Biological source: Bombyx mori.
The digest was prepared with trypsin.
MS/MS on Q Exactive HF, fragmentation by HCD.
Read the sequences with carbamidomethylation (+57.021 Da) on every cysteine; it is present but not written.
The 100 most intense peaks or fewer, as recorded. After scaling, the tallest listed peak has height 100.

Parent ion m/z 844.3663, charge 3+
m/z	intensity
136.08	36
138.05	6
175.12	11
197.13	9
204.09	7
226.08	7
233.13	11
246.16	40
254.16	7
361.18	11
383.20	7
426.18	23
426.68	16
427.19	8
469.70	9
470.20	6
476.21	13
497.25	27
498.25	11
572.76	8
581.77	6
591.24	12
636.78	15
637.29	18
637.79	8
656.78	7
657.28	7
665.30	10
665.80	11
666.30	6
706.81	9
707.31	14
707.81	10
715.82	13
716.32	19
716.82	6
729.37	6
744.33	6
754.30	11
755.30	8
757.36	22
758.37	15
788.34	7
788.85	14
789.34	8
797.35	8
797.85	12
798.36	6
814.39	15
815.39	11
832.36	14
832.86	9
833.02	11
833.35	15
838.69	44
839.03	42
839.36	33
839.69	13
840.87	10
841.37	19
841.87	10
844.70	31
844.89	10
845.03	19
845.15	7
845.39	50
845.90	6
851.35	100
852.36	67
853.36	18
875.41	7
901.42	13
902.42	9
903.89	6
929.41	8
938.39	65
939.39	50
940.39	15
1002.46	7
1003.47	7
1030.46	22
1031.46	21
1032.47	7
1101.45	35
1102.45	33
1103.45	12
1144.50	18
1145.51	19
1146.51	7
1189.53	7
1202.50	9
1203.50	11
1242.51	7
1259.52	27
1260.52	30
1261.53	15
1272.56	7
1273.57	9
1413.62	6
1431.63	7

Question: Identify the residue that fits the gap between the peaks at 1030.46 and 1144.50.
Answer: For a gap of 114.04, the match is asparagine (N), with residue mass 114.04.

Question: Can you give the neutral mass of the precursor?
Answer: By the relation M = (m/z − 1.00728) × 3, M is 2530.077 Da.

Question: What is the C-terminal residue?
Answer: Arginine, i.e. R.

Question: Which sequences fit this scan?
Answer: RPENPYGSENQGTYSPYDDDAR
Est. probability: 99%

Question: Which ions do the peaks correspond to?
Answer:
136.08 → immonium Y
175.12 → y1
246.16 → y2
254.16 → b2
361.18 → y3
383.20 → b3
426.18 → y7++
426.68 → y7++ iso1
469.70 → y8++
470.20 → y8++ iso1
476.21 → y4
497.25 → b4
498.25 → b4 iso1
572.76 → b10++
591.24 → y5
636.78 → b11++
637.29 → b11++ iso1
637.79 → b11++ iso2
656.78 → b12-NH3++
657.28 → b12-NH3++ iso1
665.30 → b12++
665.80 → b12++ iso1
666.30 → b12++ iso2
706.81 → b13-H2O++
707.31 → b13-NH3++
707.81 → b13-NH3++ iso1
715.82 → b13++
716.32 → b13++ iso1
716.82 → b13++ iso2
729.37 → a6
754.30 → y6
755.30 → y6 iso1
757.36 → b6
758.37 → b6 iso1
788.34 → b14-H2O++
797.35 → b14++
797.85 → b14++ iso1
798.36 → b14++ iso2
814.39 → b7
815.39 → b7 iso1
832.36 → b15-NH3++
832.86 → b15-NH3++ iso1
838.69 → prec-NH3+++
839.03 → prec-NH3+++ iso1
839.36 → prec-NH3+++ iso2
839.69 → prec-NH3+++ iso3
840.87 → b15++
841.37 → b15++ iso1
841.87 → b15++ iso2
851.35 → y7
852.36 → y7 iso1
853.36 → y7 iso2
901.42 → b8
902.42 → b8 iso1
938.39 → y8
939.39 → y8 iso1
940.39 → y8 iso2
1002.46 → a9
1003.47 → a9 iso1
1030.46 → b9
1031.46 → b9 iso1
1032.47 → b9 iso2
1101.45 → y9
1102.45 → y9 iso1
1103.45 → y9 iso2
1144.50 → b10
1145.51 → b10 iso1
1146.51 → b10 iso2
1202.50 → y10
1203.50 → y10 iso1
1259.52 → y11
1260.52 → y11 iso1
1261.53 → y11 iso2
1272.56 → b11
1273.57 → b11 iso1

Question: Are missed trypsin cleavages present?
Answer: None present.

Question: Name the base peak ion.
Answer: The ion observed at m/z 851.35 is y7. It represents the last 7 residues (PYDDDAR), charge 1+.